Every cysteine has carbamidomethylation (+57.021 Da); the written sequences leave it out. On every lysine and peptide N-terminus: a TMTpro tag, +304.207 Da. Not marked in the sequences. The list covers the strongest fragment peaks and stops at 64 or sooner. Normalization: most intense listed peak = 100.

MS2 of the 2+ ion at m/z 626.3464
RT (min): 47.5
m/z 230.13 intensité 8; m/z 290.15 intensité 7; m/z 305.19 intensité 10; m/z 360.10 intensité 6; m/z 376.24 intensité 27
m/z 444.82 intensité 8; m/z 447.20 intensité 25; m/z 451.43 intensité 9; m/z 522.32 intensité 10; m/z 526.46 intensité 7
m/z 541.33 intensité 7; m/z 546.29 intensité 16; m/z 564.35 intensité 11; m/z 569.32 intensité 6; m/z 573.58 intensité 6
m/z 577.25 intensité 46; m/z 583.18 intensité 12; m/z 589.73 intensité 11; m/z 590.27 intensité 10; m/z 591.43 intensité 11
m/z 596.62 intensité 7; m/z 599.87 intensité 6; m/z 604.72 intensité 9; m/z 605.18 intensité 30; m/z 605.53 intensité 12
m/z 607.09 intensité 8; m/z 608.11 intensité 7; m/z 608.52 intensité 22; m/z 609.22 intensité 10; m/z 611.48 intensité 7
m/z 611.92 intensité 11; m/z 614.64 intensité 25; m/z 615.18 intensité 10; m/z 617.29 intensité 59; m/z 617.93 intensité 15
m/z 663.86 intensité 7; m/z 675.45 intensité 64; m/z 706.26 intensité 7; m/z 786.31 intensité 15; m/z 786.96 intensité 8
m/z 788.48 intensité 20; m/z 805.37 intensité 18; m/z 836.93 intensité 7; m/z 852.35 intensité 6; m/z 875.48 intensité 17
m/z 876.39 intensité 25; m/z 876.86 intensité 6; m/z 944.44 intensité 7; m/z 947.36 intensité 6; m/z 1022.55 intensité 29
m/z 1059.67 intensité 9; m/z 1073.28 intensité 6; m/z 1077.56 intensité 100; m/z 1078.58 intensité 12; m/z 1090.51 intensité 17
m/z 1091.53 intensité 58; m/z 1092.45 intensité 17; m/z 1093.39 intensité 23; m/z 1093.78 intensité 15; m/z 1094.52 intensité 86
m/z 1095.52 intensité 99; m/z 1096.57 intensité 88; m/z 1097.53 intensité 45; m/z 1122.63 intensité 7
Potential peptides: {"ADLAVTSDR": "95%"}
Modifications: only the fixed ones
Formula: C46[13C]7H91N13[15N]2O19
Calculated monoisotopic mass: 1250.6791 Da
Error: -0.7 ppm
Share of listed intensity explained: 28%
Protein match: BPP domain-containing protein (KY5_6574, A0A291QJ39)
Position in protein: 133-141
Measured neutral mass: 1250.678 Da
Marked peaks:
290.15 y2
360.10 y3-NH3
376.24 b1
577.25 y5
617.29 parent-H2O(2+)
675.45 b4
875.48 b6
876.39 y8
944.44 b7-H2O
1077.56 b8
1078.58 b8 M+1

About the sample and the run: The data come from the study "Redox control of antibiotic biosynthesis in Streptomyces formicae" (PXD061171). Species sampled: Streptomyces formicae. Experimental condition: material: whole-cell biomass; medium: SFM agar; time: 5 days growth. Digestion of the proteins employed trypsin. The peptide ions were fragmented by CID; the mass spectrometer was Orbitrap Eclipse. Fragment tolerance: 0.5 m/z.